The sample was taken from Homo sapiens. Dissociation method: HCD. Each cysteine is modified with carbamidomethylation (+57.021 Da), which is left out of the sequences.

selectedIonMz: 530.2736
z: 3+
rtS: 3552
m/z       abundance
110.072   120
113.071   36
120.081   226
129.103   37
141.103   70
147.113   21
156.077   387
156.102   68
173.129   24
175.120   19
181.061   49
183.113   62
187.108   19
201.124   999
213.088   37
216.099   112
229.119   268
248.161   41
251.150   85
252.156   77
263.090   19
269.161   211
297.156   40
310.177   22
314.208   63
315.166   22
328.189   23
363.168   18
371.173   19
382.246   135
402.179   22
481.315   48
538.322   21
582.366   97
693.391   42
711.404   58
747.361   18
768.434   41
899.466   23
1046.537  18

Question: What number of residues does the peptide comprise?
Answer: Length: 14 residues.

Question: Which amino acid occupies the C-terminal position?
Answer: H = histidine.

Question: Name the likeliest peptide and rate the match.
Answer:
1) DIVSQFGMETVILH (prob. 99%)

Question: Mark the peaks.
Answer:
110.072 immonium H
120.081 immonium F
156.077 y1
187.108 int. VS
201.124 a2
216.099 int. SQ
229.119 b2
251.150 y2-H2O
269.161 y2
297.156 int. VSQ-H2O
310.177 b3-H2O
314.208 int. TVI
315.166 int. VSQ
328.189 b3
363.168 int. SQF
382.246 y3
481.315 y4
582.366 y5
693.391 y6-H2O
711.404 y6
899.466 y8
1046.537 y9